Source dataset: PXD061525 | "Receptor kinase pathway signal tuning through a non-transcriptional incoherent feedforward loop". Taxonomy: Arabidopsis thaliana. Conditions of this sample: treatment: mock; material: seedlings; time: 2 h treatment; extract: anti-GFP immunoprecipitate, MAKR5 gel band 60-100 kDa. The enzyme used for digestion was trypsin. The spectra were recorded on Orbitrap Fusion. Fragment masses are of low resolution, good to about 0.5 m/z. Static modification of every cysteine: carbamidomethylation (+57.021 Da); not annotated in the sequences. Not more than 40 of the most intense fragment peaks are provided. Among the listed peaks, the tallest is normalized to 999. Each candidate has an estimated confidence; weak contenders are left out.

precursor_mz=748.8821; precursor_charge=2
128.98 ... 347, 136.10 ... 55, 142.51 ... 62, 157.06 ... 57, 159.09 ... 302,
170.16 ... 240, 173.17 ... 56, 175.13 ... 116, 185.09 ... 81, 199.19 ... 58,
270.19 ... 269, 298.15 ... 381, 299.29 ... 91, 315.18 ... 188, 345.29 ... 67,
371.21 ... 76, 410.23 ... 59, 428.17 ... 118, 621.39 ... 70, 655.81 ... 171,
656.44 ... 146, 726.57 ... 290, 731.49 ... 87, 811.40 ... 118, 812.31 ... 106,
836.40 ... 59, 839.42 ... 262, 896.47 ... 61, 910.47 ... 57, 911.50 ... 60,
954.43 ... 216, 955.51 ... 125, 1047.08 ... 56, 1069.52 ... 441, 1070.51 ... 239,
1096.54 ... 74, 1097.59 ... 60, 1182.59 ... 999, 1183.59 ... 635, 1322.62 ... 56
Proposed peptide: WKLDDSMYLVAR, secure
Precursor error: +0.2 ppm | Bond coverage: 8 of 11 | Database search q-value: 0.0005 | Stretches of unproven order: S6-M7, Y8-L9, V10-A11
Assignments:
136.10,immonium Y
157.06,y1-H2O
175.13,y1
298.15,b2-NH3
315.18,b2
345.29,y3
410.23,b3-H2O
428.17,b3
621.39,y5
655.81,y11^2
839.42,y7
954.43,y8
955.51,y8 iso1
1069.52,y9
1070.51,y9 iso1
1182.59,y10
1183.59,y10 iso1
1322.62,b11